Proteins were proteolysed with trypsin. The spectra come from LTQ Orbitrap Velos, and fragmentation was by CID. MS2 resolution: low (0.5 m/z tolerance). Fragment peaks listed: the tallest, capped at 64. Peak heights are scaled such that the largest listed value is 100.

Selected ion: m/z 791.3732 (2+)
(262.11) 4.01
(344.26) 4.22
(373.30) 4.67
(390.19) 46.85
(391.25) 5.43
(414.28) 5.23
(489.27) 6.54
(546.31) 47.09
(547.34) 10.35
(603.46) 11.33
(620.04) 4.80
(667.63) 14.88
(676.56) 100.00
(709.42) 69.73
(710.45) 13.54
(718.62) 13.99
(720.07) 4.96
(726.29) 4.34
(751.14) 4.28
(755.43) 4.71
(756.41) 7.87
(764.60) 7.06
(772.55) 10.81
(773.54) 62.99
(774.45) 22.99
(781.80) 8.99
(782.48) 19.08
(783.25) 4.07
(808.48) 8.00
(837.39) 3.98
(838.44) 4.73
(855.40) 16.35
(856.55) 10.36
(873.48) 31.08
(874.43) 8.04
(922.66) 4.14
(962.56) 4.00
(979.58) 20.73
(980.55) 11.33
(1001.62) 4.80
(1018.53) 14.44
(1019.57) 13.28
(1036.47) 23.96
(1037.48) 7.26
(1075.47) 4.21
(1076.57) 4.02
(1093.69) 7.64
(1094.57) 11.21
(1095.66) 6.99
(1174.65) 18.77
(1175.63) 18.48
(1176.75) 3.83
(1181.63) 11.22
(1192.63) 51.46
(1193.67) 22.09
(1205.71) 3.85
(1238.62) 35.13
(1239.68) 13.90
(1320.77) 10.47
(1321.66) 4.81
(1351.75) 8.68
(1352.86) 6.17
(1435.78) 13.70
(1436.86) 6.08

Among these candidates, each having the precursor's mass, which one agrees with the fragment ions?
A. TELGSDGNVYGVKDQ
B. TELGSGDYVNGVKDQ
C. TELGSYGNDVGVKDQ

(A)
Matches among the b and y ions: 24 for A, 20 for B and 19 for C.

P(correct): 0.99
Fragment matches: y13^2 at 676.56; y6 at 709.42; b12 at 1192.63; y5 at 546.31; y3 at 390.19; y12 at 1238.62; b9 at 873.48; b10 at 1036.47; b12+i at 1193.67; y9 at 979.58; p-H2O^2 at 782.48; b12-H2O at 1174.65; b9-H2O at 855.40; y13-H2O^2 at 667.63; b10-H2O at 1018.53; b14^2 at 718.62; y12+i at 1239.68; b14 at 1435.78; y6+i at 710.45; b6 at 603.46; y9+i at 980.55; y11 at 1181.63; y10 at 1094.57; b13 at 1320.77; b9-H2O+i at 856.55; y5+i at 547.34; y13 at 1351.75; b9+i at 874.43; y7 at 808.48; b8-H2O at 756.41; b11 at 1093.69; b10+i at 1037.48; y10+i at 1095.66; y4 at 489.27; y13+i at 1352.86; b14+i at 1436.86; y3+i at 391.25; b13+i at 1321.66; y12^2 at 620.04; b3 at 344.26; b11-H2O at 1075.47; y8 at 922.66; y2 at 262.11; y9-NH3 at 962.56